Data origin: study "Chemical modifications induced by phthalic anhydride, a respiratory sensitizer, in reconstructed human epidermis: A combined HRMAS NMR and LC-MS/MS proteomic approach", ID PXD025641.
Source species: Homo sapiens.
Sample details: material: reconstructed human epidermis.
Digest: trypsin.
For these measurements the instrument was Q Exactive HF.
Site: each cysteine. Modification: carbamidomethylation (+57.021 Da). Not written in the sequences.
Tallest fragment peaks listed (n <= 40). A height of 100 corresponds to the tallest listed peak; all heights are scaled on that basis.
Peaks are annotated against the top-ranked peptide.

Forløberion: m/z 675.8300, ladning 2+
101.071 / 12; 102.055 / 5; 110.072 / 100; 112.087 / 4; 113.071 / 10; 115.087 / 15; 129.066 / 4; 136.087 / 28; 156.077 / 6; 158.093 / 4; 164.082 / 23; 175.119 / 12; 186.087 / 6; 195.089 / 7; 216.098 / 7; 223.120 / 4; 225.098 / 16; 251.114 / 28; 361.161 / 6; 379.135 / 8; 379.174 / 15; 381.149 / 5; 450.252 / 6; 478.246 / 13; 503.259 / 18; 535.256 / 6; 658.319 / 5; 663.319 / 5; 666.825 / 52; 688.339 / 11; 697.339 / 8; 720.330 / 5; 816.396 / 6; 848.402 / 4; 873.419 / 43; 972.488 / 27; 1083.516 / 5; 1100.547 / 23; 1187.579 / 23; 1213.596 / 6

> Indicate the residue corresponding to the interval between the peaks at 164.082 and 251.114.
The spacing of 87.032 matches serine (S), whose residue mass is 87.032.

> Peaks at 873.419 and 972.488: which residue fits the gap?
Between the peaks lies a gap of 99.069, matching valine (V), for which the residue mass is 99.068.

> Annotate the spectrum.
175.119 is y1 +R | 503.259 is y5 | 688.339 is y7 +GQ | 816.396 is y8 +Q | 873.419 is y9 +G | 972.488 is y10 +V | 1100.547 is y11 +Q | 1187.579 is y12 +S | 164.082 is b1 +(+26.02)-H | 251.114 is b2 +S | 379.174 is b3 +Q | 478.246 is b4 +V | 663.319 is b6 +GQ | 848.402 is b8 +GQ | 158.093 is y1-17 | 1083.516 is y11-17 | 361.161 is b3-18 | 136.087 is a1 | 223.120 is a2 | 666.825 is prec-18^2 | 186.087 is GQ internal | 216.098 is SQ internal | 101.071 is Q immonium | 110.072 is H immonium | 112.087 is R-17 immonium

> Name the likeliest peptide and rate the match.
(+26.02)-HSQVGQGQSSGPR
P(correct): 85%
Could also be: none close

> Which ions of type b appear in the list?
b1, b2, b3, b4, b6 and b8.

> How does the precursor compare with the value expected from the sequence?
Calculated m/z: 675.8291; error: +1.3 ppm.

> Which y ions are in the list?
y1, y5, y7, y8, y9, y10, y11 and y12.